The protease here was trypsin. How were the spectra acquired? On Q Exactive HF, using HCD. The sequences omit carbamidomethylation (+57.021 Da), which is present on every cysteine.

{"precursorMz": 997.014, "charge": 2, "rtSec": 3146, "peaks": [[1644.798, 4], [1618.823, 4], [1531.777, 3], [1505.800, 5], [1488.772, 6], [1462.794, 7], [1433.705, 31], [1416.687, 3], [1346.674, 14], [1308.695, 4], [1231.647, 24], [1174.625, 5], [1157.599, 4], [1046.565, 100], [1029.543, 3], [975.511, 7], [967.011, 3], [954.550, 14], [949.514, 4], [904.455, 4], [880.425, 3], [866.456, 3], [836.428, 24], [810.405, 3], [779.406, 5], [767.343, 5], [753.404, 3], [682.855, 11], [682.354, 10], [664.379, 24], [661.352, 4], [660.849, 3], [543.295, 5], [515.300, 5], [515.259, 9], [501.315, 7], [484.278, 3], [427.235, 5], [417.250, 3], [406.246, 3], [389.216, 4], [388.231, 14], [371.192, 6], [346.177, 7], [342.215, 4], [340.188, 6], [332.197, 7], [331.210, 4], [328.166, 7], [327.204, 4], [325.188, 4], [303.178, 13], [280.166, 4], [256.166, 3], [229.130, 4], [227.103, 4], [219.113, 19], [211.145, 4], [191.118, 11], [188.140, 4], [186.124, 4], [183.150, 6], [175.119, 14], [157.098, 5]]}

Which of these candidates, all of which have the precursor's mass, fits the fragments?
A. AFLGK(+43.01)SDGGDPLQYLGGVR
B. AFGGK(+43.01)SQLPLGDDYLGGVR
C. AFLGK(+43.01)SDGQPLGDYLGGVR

C.

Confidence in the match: 0.90
Ion assignments: 175.119 is y1, 331.210 is y3, 388.231 is y4, 501.315 is y5, 664.379 is y6, 779.406 is y7, 836.428 is y8, 949.514 is y9, 1046.565 is y10, 1174.625 is y11, 1231.647 is y12, 1346.674 is y13, 1433.705 is y14, 219.113 is b2, 332.197 is b3, 389.216 is b4, 1157.599 is b11, 1029.543 is y10-17, 1416.687 is y14-17, 543.295 is b5-17, 1644.798 is b16-18, 191.118 is a2, 157.098 is int. GV, 183.150 is int. PL-28, 211.145 is int. PL, 229.130 is int. GK(+43.01), 327.204 is int. LGGV, 342.215 is int. LGK(+43.01)